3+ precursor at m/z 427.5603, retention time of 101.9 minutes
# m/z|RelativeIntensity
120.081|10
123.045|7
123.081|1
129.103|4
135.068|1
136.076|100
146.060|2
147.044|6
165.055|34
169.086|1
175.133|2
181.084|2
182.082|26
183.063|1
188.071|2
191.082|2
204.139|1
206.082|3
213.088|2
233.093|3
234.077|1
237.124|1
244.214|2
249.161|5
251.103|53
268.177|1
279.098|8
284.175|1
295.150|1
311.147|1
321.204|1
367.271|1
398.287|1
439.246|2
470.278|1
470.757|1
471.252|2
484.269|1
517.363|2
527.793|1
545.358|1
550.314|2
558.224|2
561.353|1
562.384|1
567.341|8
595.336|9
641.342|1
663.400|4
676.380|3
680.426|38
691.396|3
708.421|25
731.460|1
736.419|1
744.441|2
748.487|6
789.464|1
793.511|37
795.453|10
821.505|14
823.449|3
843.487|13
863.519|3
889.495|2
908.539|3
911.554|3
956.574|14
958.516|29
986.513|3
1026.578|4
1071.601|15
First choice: DYLKRFYLY [near certain, 99%]
Mods: none; Chemical formula: C64H89N13O15; Intensity explained: 46%; Bond coverage: 6 of 8; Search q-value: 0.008; Protein: Matrilysin (MMP7, P09237); Observed mass: 1279.659 Da; Residues the ladder does not order: D1-Y2, K4-R5
Ions assigned:
Y immonium	136.076
a2+	251.103
a7+	958.516
y1+	182.082
F immonium	120.081
a6+	795.453
internal KRFY	595.336
b2+	279.098
b7+	986.513
b6+	823.449
b5+	676.380
y6+	889.495
internal LKRF	545.358
internal YLKR	561.353
internal LKR	398.287

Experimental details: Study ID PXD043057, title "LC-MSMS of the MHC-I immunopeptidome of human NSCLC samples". Sample: Homo sapiens. Conditions of this sample: material: lung tumor tissue; clinical group: non-small cell lung carcinoma; extract: MHC class I immunoprecipitation (W6/32), eluted peptides. The experiment did not involve protease digestion of the sample. Measurements were performed with orbitrap as the instrument.